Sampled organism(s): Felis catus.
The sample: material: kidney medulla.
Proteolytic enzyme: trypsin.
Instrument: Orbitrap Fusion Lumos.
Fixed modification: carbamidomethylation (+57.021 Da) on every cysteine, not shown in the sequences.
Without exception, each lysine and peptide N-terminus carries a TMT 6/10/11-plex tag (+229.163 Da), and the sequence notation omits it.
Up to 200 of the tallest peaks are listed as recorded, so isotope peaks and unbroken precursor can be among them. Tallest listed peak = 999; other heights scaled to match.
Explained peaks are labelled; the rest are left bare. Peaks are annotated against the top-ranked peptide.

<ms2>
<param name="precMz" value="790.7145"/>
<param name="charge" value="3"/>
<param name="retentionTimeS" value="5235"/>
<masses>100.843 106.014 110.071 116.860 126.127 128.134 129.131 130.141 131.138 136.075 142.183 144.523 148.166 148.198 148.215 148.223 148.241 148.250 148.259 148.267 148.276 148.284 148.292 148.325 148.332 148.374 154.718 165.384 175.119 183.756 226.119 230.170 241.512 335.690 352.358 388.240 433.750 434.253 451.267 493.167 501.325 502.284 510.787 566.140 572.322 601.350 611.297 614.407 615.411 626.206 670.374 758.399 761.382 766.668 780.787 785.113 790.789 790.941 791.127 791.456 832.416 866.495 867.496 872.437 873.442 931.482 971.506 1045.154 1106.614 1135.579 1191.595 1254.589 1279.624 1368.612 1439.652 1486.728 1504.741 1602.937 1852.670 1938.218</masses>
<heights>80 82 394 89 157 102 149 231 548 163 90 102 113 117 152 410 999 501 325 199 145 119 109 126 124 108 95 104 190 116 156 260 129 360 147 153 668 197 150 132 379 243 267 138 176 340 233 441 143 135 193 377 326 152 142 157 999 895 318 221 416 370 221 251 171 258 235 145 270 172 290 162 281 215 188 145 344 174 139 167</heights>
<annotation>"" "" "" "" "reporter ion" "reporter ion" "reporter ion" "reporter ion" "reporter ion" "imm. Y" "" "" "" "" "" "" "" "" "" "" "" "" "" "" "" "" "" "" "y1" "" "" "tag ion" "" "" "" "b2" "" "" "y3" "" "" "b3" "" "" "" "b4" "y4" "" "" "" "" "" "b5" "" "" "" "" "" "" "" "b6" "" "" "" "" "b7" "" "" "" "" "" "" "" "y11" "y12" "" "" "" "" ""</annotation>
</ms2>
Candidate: GTNVCAVANGGCQQLCLYR, probability 99%
Modified residues: only the fixed ones; Calculated monoisotopic mass: 2369.1241 Da; Precursor error: -1.0 ppm; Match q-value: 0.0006; Observed mass: 2369.122 Da; Order taken from the database: G1-T2, N9-L15, L17-Y18